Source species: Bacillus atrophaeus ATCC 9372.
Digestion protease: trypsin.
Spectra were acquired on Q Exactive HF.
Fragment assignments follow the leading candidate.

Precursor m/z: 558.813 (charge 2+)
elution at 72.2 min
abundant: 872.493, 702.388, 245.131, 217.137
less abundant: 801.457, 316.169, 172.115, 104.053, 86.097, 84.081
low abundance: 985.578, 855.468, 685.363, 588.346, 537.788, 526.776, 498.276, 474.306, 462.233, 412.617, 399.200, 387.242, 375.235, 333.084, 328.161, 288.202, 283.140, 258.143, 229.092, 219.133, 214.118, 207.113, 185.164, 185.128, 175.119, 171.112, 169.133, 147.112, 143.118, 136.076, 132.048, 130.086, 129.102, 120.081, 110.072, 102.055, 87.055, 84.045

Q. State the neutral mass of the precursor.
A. From (m/z − 1.00728) × 2 we get 1115.611 Da.

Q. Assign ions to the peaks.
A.
175.119  y1
288.202  y2
375.235  y3
474.306  y4
588.346  y5
702.388  y6
801.457  y7
872.493  y8
985.578  y9
245.131  b2
316.169  b3
685.363  y6-NH3
855.468  y8-NH3
217.137  a2
143.118  int. AV-CO
171.112  int. AV
185.128  int. IA
214.118  int. VN
229.092  int. NN
328.161  int. VNN
399.200  int. AVNN
86.097  Imm-L/I
87.055  Imm-N
104.053  Imm-M

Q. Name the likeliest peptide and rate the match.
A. MIAVNNVSLR
Chance of being right: 99%

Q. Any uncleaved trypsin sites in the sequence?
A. Zero missed sites.